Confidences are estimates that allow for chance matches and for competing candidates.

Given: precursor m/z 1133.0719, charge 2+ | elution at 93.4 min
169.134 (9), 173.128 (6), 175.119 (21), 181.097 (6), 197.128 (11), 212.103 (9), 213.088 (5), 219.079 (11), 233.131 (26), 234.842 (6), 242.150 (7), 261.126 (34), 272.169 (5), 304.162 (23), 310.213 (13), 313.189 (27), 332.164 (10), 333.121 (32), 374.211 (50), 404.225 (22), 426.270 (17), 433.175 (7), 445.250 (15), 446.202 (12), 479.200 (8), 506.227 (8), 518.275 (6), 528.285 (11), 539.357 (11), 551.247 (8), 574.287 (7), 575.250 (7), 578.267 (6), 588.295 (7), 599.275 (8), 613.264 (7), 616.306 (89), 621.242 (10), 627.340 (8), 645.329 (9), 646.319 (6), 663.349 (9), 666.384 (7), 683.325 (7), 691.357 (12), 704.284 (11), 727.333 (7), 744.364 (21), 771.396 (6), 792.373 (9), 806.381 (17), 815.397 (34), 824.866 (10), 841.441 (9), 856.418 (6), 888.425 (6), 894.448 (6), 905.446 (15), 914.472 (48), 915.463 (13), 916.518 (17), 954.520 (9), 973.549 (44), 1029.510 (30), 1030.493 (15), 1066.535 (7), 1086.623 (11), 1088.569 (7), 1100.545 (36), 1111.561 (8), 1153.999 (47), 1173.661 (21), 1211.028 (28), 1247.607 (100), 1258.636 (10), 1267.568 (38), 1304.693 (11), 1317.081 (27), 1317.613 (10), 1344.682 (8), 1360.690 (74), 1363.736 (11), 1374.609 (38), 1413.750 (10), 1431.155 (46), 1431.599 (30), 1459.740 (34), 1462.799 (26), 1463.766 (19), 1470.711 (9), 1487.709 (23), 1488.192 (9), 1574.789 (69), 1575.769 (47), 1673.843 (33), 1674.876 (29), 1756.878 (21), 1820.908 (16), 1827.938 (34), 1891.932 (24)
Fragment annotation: 175.119 = y1, 404.225 = y3, 616.306 = y5, 744.364 = y6, 815.397 = y7, 914.472 = y8, 1029.510 = y9, 1100.545 = y10, 1247.607 = y11, 1360.690 = y12, 1459.740 = y13, 1574.789 = y14, 1673.843 = y15, 1820.908 = y16, 1891.932 = y17, 261.126 = b2, 374.211 = b3, 445.250 = b4, 691.357 = b6, 806.381 = b7, 905.446 = b8, 599.275 = y5-NH3, 727.333 = y6-NH3, 1827.938 = y17-CH4SO, 197.128 = b2-CH4SO, 310.213 = b3-CH4SO, 528.285 = b5-CH4SO, 233.131 = a2, 213.088 = int PD, 219.079 = int AM[Oxidation], 332.164 = int IAM[Oxidation], 433.175 = int AM[Oxidation]VD
Likeliest peptide: M[Oxidation]LIAM[Oxidation]VDVIFADVAQPDQTR - confident, 99%
Calculated monoisotopic mass: 2264.1181 Da
Precursor error: +4.9 ppm
Protein match: rRNA 2'-O-methyltransferase fibrillarin (FBL, P22087)
Location: 225-244
Organism: Homo sapiens

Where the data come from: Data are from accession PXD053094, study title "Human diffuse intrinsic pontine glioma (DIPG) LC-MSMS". Sample source (organism): Homo sapiens. The sample: material: anti-Flag immunoprecipitate from whole-cell lysate; extract: Flag affinity pull-down, SDS-PAGE gel bands. The protease here was trypsin. The instrument in this experiment was Q Exactive HF; ions were fragmented by HCD.